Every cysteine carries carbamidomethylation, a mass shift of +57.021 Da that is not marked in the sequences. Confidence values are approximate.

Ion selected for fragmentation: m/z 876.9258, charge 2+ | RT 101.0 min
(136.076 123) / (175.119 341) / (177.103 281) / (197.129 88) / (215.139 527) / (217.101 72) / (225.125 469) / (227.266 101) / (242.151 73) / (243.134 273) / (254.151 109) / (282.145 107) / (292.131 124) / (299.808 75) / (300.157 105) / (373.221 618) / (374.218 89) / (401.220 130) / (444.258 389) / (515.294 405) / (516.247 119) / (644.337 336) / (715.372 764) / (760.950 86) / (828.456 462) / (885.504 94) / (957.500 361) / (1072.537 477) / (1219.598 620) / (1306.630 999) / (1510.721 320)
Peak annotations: 175.119 y1 | 215.139 a2 | 225.125 b2-H2O | 243.134 b2 | 282.145 b3-H2O | 292.131 int GFS | 300.157 b3 | 373.221 y3 | 444.258 y4 | 515.294 y5 | 516.247 b5-H2O | 644.337 y6 | 715.372 y7 | 828.456 y8 | 957.500 y9 | 1072.537 y10 | 1219.598 y11 | 1306.630 y12 | 1510.721 y14
Peptide matches:
* ELGFSFDELAEAAPTR | confident
Modified residues: none | Theoretical neutral mass: 1751.8366 Da | Precursor error: +0.2 ppm | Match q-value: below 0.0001 | Taxon: Paracoccus denitrificans | Measured neutral mass: 1751.837 Da | Residues the ladder does not order: E1-L2, P14-T15

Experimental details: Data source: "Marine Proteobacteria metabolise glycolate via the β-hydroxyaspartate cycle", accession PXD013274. The origin of the sample is Paracoccus denitrificans PD1222. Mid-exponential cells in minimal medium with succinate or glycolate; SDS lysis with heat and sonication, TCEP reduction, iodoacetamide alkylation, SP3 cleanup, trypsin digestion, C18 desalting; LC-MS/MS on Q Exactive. Sample conditions: strain: PD1222; material: cells; time: mid-exponential phase; extract: SDS lysate, tryptic peptides (SP3). The digest was prepared with trypsin. The peptides were measured on Q Exactive.